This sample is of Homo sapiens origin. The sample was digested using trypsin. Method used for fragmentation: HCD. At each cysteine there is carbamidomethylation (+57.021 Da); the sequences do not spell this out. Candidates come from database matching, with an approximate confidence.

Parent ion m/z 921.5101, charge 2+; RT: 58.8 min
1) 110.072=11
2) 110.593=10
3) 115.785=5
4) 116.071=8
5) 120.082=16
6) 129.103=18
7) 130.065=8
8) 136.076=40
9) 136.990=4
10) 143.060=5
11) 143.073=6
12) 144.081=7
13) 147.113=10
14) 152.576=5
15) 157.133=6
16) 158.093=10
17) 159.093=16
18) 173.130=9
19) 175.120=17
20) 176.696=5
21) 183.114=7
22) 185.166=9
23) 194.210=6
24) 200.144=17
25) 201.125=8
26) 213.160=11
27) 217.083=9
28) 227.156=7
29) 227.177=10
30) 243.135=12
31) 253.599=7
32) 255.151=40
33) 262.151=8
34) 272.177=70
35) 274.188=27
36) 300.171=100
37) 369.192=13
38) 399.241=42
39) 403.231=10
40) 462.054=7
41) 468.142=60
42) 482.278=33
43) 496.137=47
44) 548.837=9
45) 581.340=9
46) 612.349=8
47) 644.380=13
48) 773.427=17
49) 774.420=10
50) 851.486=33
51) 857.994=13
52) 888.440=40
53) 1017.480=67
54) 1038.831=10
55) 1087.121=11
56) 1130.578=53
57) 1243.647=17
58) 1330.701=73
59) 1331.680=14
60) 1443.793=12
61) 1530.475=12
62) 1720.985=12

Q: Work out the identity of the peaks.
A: 175.12 [y1+], 274.19 [y2+], 403.23 [y3+], 644.38 [y5+], 773.43 [y6+], 888.44 [y7+], 1017.48 [y8+], 1130.58 [y9+], 1243.65 [y10+], 1330.70 [y11+], 1443.79 [y12+], 300.17 [b2+], 399.24 [b3+], 158.09 [y1-NH3+], 581.34 [b5-H2O+], 272.18 [a2+], 173.13 [int IS-CO], 183.11 [int IS-H2O], 185.17 [int LV-CO], 201.13 [int IS], 213.16 [int LV], 227.18 [int LL], 243.14 [int LE], 159.09 [Imm-W]

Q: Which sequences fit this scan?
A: WLVISLLEDEQLEVR, probability 99%

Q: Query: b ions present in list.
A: b2 and b3.

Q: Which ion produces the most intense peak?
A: m/z: 300.171 | Ion: b2+ | Description: the first 2 residues (WL), charge 1+

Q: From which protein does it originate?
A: Proteasome activator complex subunit 4 (PSME4, Q14997), residues 1688 to 1702.